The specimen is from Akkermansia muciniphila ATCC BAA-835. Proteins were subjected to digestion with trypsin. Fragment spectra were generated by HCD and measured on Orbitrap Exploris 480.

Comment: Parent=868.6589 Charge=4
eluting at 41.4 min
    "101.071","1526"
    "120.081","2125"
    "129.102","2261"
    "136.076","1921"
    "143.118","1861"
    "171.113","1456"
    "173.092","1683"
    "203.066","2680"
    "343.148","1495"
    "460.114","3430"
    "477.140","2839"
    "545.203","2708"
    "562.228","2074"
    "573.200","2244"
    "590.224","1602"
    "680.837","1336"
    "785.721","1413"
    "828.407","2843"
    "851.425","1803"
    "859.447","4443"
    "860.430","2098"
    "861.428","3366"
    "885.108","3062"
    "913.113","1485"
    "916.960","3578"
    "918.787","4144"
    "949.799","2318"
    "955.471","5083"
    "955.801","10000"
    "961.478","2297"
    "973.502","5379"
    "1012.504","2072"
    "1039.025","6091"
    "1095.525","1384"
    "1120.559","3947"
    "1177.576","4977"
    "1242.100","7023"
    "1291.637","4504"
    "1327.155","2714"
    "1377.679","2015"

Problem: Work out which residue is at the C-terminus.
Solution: Lysine (K)

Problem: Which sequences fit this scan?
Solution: SDCNGLQTAVENYMLDNGRVPVAWSSREMTK [0.99]

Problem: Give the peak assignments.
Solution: 101.071 = immonium Q, 129.102 = y(1)-H2O+, 136.076 = immonium Y, 143.118 = GL-CO internal, 171.113 = GL internal, 173.092 = TA internal, 203.066 = b(2)+, 460.114 = b(5)-NH3+, 477.140 = b(5)+, 562.228 = a(6)+, 573.200 = b(6)-NH3+, 590.224 = b(6)+, 828.407 = y(21)+++, 859.447 = y(15)++, 861.428 = y(22)+++, 885.108 = y(23)+++, 916.960 = y(16)++, 918.787 = y(24)+++, 961.478 = y(25)+++, 973.502 = y(17)++, 1039.025 = y(18)++, 1095.525 = y(9)+, 1120.559 = y(19)++, 1177.576 = y(20)++, 1242.100 = y(21)++, 1291.637 = y(11)+, 1327.155 = y(23)++, 1377.679 = y(24)++

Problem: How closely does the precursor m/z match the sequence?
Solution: Taking 868.6577 as the calculated m/z, the error equals +1.4 ppm.